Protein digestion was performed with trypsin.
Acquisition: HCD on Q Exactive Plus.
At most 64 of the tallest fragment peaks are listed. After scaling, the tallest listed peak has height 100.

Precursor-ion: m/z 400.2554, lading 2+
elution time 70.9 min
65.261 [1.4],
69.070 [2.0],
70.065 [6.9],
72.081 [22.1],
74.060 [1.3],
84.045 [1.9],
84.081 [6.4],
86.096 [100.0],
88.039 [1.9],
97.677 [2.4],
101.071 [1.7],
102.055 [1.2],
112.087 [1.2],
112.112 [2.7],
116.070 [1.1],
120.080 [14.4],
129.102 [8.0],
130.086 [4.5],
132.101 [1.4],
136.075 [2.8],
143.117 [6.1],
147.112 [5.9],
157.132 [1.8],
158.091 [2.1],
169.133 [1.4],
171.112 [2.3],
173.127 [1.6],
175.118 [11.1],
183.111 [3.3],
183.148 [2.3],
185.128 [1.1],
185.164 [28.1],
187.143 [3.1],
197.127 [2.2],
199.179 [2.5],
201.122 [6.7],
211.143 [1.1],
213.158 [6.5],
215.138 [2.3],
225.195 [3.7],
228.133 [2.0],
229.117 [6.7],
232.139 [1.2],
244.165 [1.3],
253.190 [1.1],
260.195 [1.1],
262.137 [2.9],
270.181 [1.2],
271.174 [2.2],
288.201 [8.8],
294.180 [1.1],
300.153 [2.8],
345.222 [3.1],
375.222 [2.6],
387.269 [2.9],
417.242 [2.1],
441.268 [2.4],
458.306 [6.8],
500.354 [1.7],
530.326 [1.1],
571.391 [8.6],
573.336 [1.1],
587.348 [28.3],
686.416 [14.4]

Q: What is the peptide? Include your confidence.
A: LDALVLR
Confidence: 0.85

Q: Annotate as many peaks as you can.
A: {"y(1)": 175.118, "y(2)": 288.201, "y(3)": 387.269, "y(4)": 500.354, "y(5)": 571.391, "y(6)": 686.416, "b(2)": 229.117, "b(3)": 300.153, "y(1)-NH3": 158.091, "y(2)-NH3": 271.174, "a(2)": 201.122, "AL-CO internal": 157.132, "AL internal": 185.128, "LV-CO internal": 185.164, "LV internal": 213.158, "imm(V)": 72.081, "imm(L/I)": 86.096, "imm(D)": 88.039, "imm(R-NH3)": 112.087}

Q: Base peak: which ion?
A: For m/z 86.096, the assignment is imm(L/I): the immonium ion of leucine or isoleucine.

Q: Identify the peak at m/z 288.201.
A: The m/z 288.201 peak is y(2), meaning the last 2 residues (LR), charge 1+.

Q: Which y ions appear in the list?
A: y1, y2, y3, y4, y5 and y6.